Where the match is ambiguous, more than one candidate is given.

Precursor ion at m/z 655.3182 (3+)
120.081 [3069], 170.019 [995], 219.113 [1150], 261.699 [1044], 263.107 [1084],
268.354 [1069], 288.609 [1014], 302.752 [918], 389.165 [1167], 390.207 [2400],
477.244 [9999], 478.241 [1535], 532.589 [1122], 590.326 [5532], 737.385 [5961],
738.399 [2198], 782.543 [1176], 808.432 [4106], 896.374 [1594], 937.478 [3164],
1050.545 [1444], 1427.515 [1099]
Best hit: FAGGDYTTTLEAFISASGR, probability 90%
Modifications: none
Monoisotopic mass: 1962.9323 Da
Mass error: +0.2 ppm
Cleavages seen: 8 of 18
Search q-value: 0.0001
Source protein: Bifunctional glutamate/proline--tRNA ligase (Eprs1, A0A8I6GJ92)
Species: Rattus norvegicus
Stretches of unproven order: F1-A2, G3-T9, A16-R19
What each peak is: {"390.207": "y4", "477.244": "y5", "590.326": "y6", "737.385": "y7", "808.432": "y8", "937.478": "y9", "1050.545": "y10", "219.113": "b2", "896.374": "b9-H2O", "120.081": "imm F"}

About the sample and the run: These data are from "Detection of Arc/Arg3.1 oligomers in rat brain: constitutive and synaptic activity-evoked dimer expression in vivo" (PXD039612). Origin (species): Rattus norvegicus. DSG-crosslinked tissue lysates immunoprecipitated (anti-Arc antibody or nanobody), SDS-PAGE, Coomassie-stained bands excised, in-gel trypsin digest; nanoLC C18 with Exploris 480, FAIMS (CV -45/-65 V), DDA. The peptides result from digestion with trypsin. The spectra come from Orbitrap Exploris 480, and fragmentation was by HCD.